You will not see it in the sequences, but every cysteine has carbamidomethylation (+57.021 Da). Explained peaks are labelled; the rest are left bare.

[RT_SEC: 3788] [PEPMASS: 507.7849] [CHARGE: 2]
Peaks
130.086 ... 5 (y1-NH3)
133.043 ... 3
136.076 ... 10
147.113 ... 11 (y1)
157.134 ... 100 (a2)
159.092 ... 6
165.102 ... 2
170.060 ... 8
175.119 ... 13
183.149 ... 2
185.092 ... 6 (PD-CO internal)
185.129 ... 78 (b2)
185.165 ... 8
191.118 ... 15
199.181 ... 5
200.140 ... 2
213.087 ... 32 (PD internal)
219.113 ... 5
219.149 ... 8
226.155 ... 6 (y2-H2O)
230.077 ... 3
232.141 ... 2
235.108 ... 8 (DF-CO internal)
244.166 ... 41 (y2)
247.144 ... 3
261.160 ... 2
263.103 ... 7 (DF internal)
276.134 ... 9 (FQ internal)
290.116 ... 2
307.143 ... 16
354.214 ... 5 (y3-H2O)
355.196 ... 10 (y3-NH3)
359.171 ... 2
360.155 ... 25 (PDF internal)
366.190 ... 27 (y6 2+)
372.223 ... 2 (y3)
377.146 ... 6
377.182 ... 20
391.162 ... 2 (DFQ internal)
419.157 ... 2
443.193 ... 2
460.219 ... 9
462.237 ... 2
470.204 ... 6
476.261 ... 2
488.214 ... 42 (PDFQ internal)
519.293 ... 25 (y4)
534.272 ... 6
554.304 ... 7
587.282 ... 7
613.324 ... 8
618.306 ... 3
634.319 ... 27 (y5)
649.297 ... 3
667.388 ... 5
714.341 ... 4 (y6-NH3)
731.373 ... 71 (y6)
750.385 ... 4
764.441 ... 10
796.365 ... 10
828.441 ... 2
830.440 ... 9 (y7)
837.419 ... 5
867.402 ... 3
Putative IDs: {"AIVPDFQPK": "99%"}
PTMs: none
Chemical formula: C48H75N11O13
Backbone bonds with an ion: 7 of 8
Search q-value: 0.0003
Neutral mass: 1013.555 Da
Stretches of unproven order: A1-I2

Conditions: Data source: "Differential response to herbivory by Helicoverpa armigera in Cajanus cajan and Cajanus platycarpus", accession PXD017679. Species sampled: Cajanus cajan. Experimental condition: material: leaf. Proteins were proteolysed with trypsin. Analysis was carried out on Q Exactive HF.